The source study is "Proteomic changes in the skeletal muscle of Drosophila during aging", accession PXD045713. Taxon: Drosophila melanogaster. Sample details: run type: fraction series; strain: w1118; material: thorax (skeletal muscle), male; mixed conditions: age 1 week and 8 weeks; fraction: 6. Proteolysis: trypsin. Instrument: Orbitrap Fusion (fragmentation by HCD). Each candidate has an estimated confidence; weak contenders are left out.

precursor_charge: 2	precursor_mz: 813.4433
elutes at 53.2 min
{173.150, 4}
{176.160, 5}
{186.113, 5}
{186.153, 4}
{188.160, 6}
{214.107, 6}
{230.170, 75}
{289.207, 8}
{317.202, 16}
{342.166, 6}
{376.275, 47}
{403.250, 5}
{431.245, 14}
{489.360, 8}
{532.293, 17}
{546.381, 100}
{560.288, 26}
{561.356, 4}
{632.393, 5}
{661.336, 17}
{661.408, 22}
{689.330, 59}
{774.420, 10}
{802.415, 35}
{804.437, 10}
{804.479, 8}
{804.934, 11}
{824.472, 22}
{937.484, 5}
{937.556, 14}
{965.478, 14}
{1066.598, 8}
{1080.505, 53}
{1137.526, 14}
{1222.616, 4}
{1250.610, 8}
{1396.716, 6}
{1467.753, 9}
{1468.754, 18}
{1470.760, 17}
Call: [TMT6plex]-SNEELYDGLK[TMT6plex]
Probability correct: 99%
Runners-up: -
Modifications: a TMT 6/10/11-plex tag on the N-terminus and a TMT 6/10/11-plex tag on K10
Molecular formula: C66[13C]8H118N14[15N]2O24
Calculated monoisotopic mass: 1624.8714 Da
Matched intensity: 86%
Peak annotations:
* 376.28 = y1
* 489.36 = y2
* 546.38 = y3
* 661.41 = y4
* 824.47 = y5
* 937.56 = y6
* 1066.60 = y7
* 317.20 = b1
* 431.25 = b2
* 560.29 = b3
* 689.33 = b4
* 802.42 = b5
* 965.48 = b6
* 1080.51 = b7
* 1137.53 = b8
* 1250.61 = b9
* 289.21 = a1
* 403.25 = a2
* 532.29 = a3
* 661.34 = a4
* 774.42 = a5
* 937.48 = a6
* 1222.62 = a9
* 804.44 = prec-H2O 2+
* 804.93 = prec-NH3 2+
* 230.17 = cleaved tag